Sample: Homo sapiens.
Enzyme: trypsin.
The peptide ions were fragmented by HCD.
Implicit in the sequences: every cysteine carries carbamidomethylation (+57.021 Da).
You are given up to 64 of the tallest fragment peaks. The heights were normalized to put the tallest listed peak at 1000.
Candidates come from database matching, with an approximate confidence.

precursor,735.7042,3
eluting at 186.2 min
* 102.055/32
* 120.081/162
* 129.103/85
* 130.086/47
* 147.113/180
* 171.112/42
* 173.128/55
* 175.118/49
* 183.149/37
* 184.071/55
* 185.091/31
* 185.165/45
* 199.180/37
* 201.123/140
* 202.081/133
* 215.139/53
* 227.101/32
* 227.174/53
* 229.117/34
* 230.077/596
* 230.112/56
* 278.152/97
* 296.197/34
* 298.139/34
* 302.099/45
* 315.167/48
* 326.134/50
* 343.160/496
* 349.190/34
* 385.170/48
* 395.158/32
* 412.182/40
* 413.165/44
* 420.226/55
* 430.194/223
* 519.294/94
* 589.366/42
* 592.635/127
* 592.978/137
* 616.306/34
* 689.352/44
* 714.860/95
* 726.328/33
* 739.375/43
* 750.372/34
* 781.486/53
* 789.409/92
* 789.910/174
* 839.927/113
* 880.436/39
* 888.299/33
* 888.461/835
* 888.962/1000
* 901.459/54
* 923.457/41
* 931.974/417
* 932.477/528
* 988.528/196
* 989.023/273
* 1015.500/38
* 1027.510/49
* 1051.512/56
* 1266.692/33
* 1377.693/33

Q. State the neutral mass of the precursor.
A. That works out to 2204.091 Da: (m/z − 1.00728) × 3.

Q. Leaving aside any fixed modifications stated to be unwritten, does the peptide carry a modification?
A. No, none.

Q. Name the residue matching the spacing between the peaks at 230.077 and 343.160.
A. A residue mass of 113.084, that of leucine or isoleucine (L/I), matches the observed gap of 113.083.

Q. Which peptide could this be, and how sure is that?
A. NDLSPTTVMSEGARNIVAAMK
Confidence: 0.99

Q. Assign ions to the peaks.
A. 147.11 -> y1; 278.15 -> y2; 349.19 -> y3; 420.23 -> y4; 519.29 -> y5; 1377.69 -> y13; 689.35 -> y13++; 789.41 -> y15++; 839.93 -> y16++; 888.46 -> y17++; 931.97 -> y18++; 988.53 -> y19++; 230.08 -> b2; 343.16 -> b3; 430.19 -> b4; 129.10 -> y1-H2O; 130.09 -> y1-NH3; 923.46 -> y18-NH3++; 326.13 -> b3-NH3; 412.18 -> b4-H2O; 413.17 -> b4-NH3; 202.08 -> a2; 315.17 -> a3; 171.11 -> int(VA); 173.13 -> int(LS-CO); 185.09 -> int(SP); 201.12 -> int(LS); 229.12 -> int(DL); 102.06 -> imm(E); 789.91 -> y15++ M+1; 888.96 -> y17++ M+1; 932.48 -> y18++ M+1; 989.02 -> y19++ M+1

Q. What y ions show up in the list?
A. y1, y2, y3, y4, y5, y13, y15, y16, y17, y18 and y19.